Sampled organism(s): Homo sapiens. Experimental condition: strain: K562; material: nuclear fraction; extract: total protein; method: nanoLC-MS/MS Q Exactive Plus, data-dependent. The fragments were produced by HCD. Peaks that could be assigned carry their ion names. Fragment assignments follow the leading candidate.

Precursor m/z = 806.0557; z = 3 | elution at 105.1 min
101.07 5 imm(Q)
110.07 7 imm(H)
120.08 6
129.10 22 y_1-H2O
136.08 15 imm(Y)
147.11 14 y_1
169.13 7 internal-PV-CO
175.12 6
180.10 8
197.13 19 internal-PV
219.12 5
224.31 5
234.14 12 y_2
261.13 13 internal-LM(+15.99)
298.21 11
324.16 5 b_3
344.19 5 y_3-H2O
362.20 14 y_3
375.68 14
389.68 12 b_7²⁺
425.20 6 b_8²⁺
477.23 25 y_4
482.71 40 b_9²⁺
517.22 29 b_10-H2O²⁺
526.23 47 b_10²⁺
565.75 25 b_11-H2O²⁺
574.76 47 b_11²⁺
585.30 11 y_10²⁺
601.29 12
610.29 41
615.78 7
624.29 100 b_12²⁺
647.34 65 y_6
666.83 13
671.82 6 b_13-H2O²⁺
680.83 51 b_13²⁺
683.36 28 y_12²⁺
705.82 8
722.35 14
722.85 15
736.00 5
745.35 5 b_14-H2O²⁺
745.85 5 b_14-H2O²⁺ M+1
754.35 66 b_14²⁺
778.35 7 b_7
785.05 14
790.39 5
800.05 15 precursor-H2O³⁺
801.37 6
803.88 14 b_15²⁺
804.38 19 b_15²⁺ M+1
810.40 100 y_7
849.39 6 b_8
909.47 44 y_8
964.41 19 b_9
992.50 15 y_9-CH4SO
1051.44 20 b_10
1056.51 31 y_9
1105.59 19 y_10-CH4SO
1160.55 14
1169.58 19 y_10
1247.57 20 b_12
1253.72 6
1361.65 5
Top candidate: PPEYGPHADSPVLM(+15.99)VYGLDQSK (almost certain, 99%)
Chemical formula: C108H162N26O35S | Calculated mass: 2415.1417 Da | Precursor error: +1.5 ppm | Order not shown by the fragments: P1-E3, Y4-H7, G17-L18